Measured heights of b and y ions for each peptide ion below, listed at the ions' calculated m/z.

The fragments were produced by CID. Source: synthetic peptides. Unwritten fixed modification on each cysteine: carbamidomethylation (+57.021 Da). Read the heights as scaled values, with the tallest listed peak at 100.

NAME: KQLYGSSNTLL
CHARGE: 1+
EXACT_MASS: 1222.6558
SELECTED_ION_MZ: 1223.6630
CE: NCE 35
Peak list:
533.31=6.00 [b4]
590.33=3.00 [b5]
677.36=7.00 [b6]
691.36=2.00 [y7]
764.39=6.00 [b7]
854.43=10.00 [y8]
878.44=13.00 [b8]
967.51=8.00 [y9]
979.48=23.00 [b9]
1092.57=100.00 [b10]
1095.57=16.00 [y10]
END

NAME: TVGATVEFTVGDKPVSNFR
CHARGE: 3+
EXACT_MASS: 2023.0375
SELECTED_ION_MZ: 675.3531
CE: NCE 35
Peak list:
201.12=1.00 [b2]
683.86=1.00 [y12^2]
748.38=4.00 [y13^2]
797.91=5.00 [y14^2]
848.44=11.00 [y15^2]
883.96=3.00 [y16^2]
912.47=100.00 [y17^2]
END

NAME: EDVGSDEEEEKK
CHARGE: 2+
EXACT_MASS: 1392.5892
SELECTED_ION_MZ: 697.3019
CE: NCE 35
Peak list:
245.08=4.00 [b2]
275.21=7.00 [y2]
344.15=2.00 [b3]
404.25=3.00 [y3]
488.20=3.00 [b5]
497.22=4.00 [y8^2]
525.73=18.99 [y9^2]
533.29=5.00 [y4]
575.27=100.00 [y10^2]
603.23=4.00 [b6]
624.25=2.00 [b11^2]
632.78=15.00 [y11^2]
662.34=7.00 [y5]
732.27=1.00 [b7]
791.38=20.00 [y6]
861.31=2.00 [b8]
906.41=13.00 [y7]
990.35=2.00 [b9]
993.44=9.00 [y8]
1050.46=32.01 [y9]
1119.40=5.00 [b10]
1149.53=4.00 [y10]
1247.49=4.00 [b11]
END

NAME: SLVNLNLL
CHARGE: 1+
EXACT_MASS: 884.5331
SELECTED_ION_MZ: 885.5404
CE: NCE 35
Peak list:
359.23=2.00 [y3]
414.23=2.00 [b4]
527.32=12.00 [b5]
586.36=8.00 [y5]
641.36=18.99 [b6]
685.42=4.00 [y6]
754.45=100.00 [b7]
END

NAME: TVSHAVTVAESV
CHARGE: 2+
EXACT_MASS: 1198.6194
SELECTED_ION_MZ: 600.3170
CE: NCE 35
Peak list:
201.12=12.00 [b2]
205.12=29.00 [y2]
288.16=15.00 [b3]
298.16=7.00 [b6^2]
334.16=13.00 [y3]
398.22=6.00 [b8^2]
405.20=42.99 [y4]
425.21=10.00 [b4]
433.74=10.00 [b9^2]
496.25=15.00 [b5]
498.26=34.01 [b10^2]
500.26=13.00 [y10^2]
504.27=29.00 [y5]
541.78=100.00 [b11^2]
549.79=9.00 [y11^2]
595.32=1.00 [b6]
696.37=18.01 [b7]
704.38=5.00 [y7]
775.42=4.00 [y8]
795.44=100.00 [b8]
866.47=41.99 [b9]
912.48=6.00 [y9]
995.52=93.99 [b10]
999.51=12.00 [y10]
1082.55=6.00 [b11]
END

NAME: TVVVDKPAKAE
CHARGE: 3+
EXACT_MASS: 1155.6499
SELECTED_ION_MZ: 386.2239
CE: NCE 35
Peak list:
174.10=1.00 [y3^2]
201.12=9.00 [b2]
258.14=1.00 [y5^2]
321.69=1.00 [b6^2]
347.19=2.00 [y3]
429.24=5.00 [y8^2]
469.79=2.00 [b9^2]
478.77=100.00 [y9^2]
515.28=1.00 [y5]
528.31=3.00 [y10^2]
END

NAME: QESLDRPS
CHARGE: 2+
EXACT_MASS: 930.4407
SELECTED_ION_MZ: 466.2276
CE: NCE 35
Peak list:
203.10=7.84 [y2]
258.11=3.92 [b2]
337.68=9.80 [y6^2]
359.20=21.57 [y3]
413.71=11.77 [b7^2]
458.22=100.00 [b4]
474.23=35.30 [y4]
587.31=3.92 [y5]
674.35=11.77 [y6]
END

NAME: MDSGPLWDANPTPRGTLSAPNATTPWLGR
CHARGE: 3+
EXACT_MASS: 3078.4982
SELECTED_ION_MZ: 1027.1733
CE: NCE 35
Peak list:
556.80=13.00 [y10^2]
592.31=2.00 [y11^2]
601.27=4.00 [b6]
628.36=14.00 [y5]
729.40=6.00 [y6]
769.86=3.00 [b14^2]
771.41=2.00 [y15^2]
787.34=11.00 [b7]
830.45=9.00 [y7]
848.89=1.00 [b16^2]
849.46=2.00 [y16^2]
897.98=39.99 [y17^2]
901.49=6.00 [y8]
902.37=9.00 [b8]
905.43=7.00 [b17^2]
948.51=8.00 [y18^2]
973.41=7.00 [b9]
984.47=26.00 [b19^2]
997.03=100.00 [y19^2]
1015.53=6.00 [y9]
1054.06=37.01 [y20^2]
1087.45=10.00 [b10]
1090.02=45.00 [b21^2]
1112.58=54.98 [y10]
1125.53=5.00 [b22^2]
1147.09=87.01 [y22^2]
1183.62=6.00 [y11]
1184.50=6.00 [b11]
1226.58=5.00 [b24^2]
1240.13=48.00 [y23^2]
1270.65=9.00 [y12]
1285.55=5.00 [b12]
1296.67=4.00 [y24^2]
1345.20=13.00 [y25^2]
1368.15=1.00 [b26^2]
1373.71=6.00 [y26^2]
1383.74=2.00 [y13]
1417.22=5.00 [y27^2]
1424.69=2.00 [b27^2]
1474.74=2.00 [y28^2]
1541.81=1.00 [y15]
1967.93=3.00 [b19]
END

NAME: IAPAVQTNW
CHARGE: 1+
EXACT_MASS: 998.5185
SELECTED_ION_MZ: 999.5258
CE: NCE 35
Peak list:
452.29=3.00 [b5]
548.25=7.00 [y4]
580.35=7.00 [b6]
647.31=4.00 [y5]
681.39=6.00 [b7]
795.44=10.00 [b8]
815.40=100.00 [y7]
886.44=1.00 [y8]
END

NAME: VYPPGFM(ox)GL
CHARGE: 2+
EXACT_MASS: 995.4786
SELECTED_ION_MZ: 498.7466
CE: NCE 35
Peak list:
189.12=15.55 [y2]
263.14=53.30 [b2]
336.16=53.30 [y3]
360.19=31.09 [b3]
457.24=22.21 [b4]
483.23=24.43 [y4]
514.27=6.66 [b5]
540.25=24.43 [y5]
637.30=57.74 [y6]
661.33=59.98 [b6]
734.35=100.00 [y7]
808.37=26.65 [b7]
865.39=48.86 [b8]
897.42=13.32 [y8]
END

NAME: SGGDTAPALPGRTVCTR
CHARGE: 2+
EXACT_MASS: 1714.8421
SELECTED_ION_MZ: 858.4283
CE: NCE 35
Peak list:
436.20=1.00 [y3]
614.33=7.00 [y11^2]
636.31=2.00 [y5]
640.83=2.00 [b14^2]
649.85=7.00 [y12^2]
700.38=100.00 [y13^2]
757.89=2.00 [y14^2]
770.37=2.00 [b9]
786.40=1.00 [y15^2]
814.91=3.00 [y16^2]
849.44=13.00 [y7]
946.49=4.00 [y8]
1280.66=1.00 [b14]
END

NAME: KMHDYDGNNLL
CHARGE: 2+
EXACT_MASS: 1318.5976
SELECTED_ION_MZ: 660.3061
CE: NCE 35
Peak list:
245.19=1.00 [y2]
260.14=2.00 [b2]
359.23=1.00 [y3]
395.66=1.00 [b6^2]
397.20=3.00 [b3]
512.23=9.00 [b4]
530.74=3.00 [y9^2]
538.22=22.00 [b9^2]
594.76=100.00 [b10^2]
596.26=7.00 [y10^2]
645.32=3.00 [y6]
675.29=1.00 [b5]
790.32=5.00 [b6]
808.38=3.00 [y7]
961.38=2.00 [b8]
1060.47=2.00 [y9]
1075.43=3.00 [b9]
END

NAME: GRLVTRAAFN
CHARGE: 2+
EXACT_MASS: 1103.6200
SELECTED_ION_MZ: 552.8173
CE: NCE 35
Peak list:
214.13=9.09 [b2]
280.13=27.27 [y2]
342.22=27.27 [b6^2]
377.74=18.18 [b7^2]
413.26=18.18 [b8^2]
422.20=18.18 [y4]
486.79=100.00 [b9^2]
524.31=27.27 [y9^2]
527.33=18.18 [b5]
679.35=18.18 [y6]
754.47=9.09 [b7]
778.42=18.18 [y7]
891.50=45.46 [y8]
972.57=27.27 [b9]
END